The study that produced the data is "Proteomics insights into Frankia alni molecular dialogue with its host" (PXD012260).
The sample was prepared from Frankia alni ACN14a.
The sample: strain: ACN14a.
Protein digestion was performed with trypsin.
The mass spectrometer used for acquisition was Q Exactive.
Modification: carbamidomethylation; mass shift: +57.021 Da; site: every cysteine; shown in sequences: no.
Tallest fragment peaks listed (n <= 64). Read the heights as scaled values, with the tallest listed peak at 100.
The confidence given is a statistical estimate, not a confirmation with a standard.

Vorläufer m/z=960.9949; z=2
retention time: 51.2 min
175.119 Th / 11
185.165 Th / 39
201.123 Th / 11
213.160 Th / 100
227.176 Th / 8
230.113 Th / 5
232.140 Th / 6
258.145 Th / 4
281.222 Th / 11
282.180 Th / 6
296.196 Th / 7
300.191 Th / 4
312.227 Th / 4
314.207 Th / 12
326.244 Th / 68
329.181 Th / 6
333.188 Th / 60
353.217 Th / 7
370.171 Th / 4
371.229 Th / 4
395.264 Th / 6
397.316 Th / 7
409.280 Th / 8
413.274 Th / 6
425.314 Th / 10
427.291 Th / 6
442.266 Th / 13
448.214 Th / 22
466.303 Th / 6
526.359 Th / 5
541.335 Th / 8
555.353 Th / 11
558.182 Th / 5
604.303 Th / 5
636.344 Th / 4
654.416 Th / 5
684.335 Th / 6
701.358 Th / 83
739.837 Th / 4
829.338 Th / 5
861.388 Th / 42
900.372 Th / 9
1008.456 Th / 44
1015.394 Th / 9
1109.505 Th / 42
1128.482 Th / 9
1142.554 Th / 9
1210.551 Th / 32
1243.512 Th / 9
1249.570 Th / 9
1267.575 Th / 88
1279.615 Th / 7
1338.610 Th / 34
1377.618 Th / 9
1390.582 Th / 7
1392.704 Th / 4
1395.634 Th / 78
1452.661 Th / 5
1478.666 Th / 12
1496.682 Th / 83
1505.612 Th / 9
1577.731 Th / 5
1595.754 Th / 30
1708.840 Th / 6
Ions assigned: [(175.119, "y(1)+"), (232.140, "y(2)+"), (333.188, "y(3)+"), (448.214, "y(4)+"), (604.303, "y(6)+"), (701.358, "y(7)+"), (861.388, "y(8)+"), (1008.456, "y(9)+"), (1109.505, "y(10)+"), (1210.551, "y(11)+"), (1267.575, "y(12)+"), (1338.610, "y(13)+"), (1395.634, "y(14)+"), (1496.682, "y(15)+"), (1595.754, "y(16)+"), (1708.840, "y(17)+"), (213.160, "b(2)+"), (326.244, "b(3)+"), (425.314, "b(4)+"), (526.359, "b(5)+"), (654.416, "b(7)+"), (684.335, "y(7)-NH3+"), (1249.570, "y(12)-H2O+"), (1377.618, "y(14)-H2O+"), (1478.666, "y(15)-H2O+"), (739.837, "y(15)-H2O++"), (1577.731, "y(16)-H2O+"), (185.165, "a(2)+"), (397.316, "a(4)+"), (201.123, "internal VT"), (227.176, "internal LI"), (230.113, "internal TGA"), (258.145, "internal VTG"), (296.196, "internal IVT-H2O"), (314.207, "internal IVT"), (329.181, "internal VTGA"), (371.229, "internal IVTG"), (427.291, "internal LIVT")]
Matches:
1) VLIVTGAGTTFCPGVDTGR [secure, 99%]
Modifications: only the fixed ones
Calculated monoisotopic mass: 1919.9775 Da
Error: -1.2 ppm
Order taken from the database: V1-L2, G14-V15